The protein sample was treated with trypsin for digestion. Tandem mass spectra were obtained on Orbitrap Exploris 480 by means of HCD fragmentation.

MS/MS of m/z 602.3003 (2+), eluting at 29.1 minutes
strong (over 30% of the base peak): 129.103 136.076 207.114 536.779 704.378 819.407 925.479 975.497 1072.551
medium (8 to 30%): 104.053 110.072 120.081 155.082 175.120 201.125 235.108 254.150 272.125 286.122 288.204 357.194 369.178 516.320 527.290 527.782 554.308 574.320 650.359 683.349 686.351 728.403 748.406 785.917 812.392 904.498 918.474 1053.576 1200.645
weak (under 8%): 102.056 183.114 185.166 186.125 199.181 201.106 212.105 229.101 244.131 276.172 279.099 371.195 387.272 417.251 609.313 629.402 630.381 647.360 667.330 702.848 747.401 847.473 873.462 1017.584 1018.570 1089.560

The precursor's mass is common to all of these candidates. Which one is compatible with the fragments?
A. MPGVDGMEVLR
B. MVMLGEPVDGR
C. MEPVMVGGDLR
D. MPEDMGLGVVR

Best fit: A
The number of matched b and y ions is 13 for A, 3 for B, 4 for C and 5 for D.

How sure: high
Ions assigned:
ion	m/z
y1	175.120
y2	288.204
y3	387.272
y4	516.320
y5	647.360
y6	704.378
y7	819.407
y8	918.474
y9	975.497
y10	1072.551
y10^2	536.779
b2	229.101
b3	286.122
a2	201.106
PG internal	155.082
PGV internal	254.150
GVD internal	272.125
PGVD internal	369.178
imm(E)	102.056
imm(M)	104.053